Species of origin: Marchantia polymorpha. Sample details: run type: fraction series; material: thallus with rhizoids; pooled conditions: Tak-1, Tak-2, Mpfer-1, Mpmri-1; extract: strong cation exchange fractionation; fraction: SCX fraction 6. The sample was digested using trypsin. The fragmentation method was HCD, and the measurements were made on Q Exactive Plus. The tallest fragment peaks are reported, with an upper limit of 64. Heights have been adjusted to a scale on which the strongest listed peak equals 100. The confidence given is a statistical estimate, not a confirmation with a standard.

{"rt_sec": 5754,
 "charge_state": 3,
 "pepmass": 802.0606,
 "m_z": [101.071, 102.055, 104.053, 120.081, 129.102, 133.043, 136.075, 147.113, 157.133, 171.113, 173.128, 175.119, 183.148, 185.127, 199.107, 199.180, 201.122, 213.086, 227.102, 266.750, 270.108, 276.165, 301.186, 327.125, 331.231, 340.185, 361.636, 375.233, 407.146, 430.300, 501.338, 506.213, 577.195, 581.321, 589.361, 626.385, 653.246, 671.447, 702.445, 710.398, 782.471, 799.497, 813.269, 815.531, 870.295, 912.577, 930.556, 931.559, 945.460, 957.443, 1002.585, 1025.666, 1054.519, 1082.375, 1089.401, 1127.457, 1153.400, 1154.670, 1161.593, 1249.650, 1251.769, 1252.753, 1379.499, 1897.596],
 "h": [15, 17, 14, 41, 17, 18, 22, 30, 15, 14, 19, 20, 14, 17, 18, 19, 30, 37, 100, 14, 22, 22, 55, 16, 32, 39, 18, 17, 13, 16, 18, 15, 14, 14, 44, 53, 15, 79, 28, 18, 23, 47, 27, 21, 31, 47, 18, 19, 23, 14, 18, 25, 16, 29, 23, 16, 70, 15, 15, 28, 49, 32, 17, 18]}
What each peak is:
147.113  y1 +K
331.231  y3 +AL
430.300  y4 +V
501.338  y5 +A
671.447  y7 +GL
799.497  y8 +Q
912.577  y9 +I
1025.666  y10 +I
1251.769  y12 +PE
626.385  y12 2+
506.213  b5
653.246  b6 +M(+15.99)
813.269  b7 +C(+57.02)
870.295  b8 +G
1082.375  b10 +PD
1153.400  b11 +A
1379.499  b13 +PE
129.102  y1-H2O
782.471  y8-NH3
270.108  int(GPD)
340.185  int(PEI)
101.071  Imm-Q
102.055  Imm-E
104.053  Imm-M
133.043  Imm-C(cam)
Matches:
1. VMGAM(+15.99)M(+15.99)C(+57.02)GPDAPEIIQGLAVALK, more likely than not
2. VM(+15.99)GAMM(+15.99)C(+57.02)GPDAPEIIQGLAVALK, less likely